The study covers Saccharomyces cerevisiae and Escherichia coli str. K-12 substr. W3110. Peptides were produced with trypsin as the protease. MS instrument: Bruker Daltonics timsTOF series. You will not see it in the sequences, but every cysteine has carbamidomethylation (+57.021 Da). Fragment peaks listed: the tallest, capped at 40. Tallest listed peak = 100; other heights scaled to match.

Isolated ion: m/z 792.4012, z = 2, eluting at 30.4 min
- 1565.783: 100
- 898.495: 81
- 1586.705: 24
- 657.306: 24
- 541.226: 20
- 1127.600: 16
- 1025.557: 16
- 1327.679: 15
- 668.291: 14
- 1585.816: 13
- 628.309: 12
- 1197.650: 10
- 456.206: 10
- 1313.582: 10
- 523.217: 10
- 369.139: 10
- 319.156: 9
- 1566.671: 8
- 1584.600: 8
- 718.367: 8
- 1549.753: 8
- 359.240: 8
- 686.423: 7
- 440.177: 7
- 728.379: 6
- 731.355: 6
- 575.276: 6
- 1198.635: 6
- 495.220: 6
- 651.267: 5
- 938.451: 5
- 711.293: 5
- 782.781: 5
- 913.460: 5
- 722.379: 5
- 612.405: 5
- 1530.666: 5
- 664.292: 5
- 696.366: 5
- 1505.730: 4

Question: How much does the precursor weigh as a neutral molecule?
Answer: By the relation M = (m/z − 1.00728) × 2, M is 1582.788 Da.

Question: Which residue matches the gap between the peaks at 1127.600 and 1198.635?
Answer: The separation is 71.035, consistent with alanine (A) at residue mass 71.037.

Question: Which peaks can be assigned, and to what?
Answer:
359.240,y3
686.423,y6
898.495,y8
1127.600,y10
1198.635,y11
1327.679,y12
728.379,y13^2
369.139,b3-17
440.177,b4-17
541.226,b5-17
668.291,b6-18
696.366,internal PDDVIR

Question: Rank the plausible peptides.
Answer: QQEATQPDDVIRIA
Match probability: 0.99
Could also be: none close

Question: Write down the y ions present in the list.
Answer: y3, y6, y8, y10, y11, y12 and y13.

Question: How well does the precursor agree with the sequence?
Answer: -4.6 ppm, based on a calculated m/z of 792.4048.

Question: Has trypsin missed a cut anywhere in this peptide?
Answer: n = 1; after R12.

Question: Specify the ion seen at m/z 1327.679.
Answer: At m/z 1327.679 the ion is y12, which denotes the last 12 residues (EATQPDDVIRIA), charge 1+.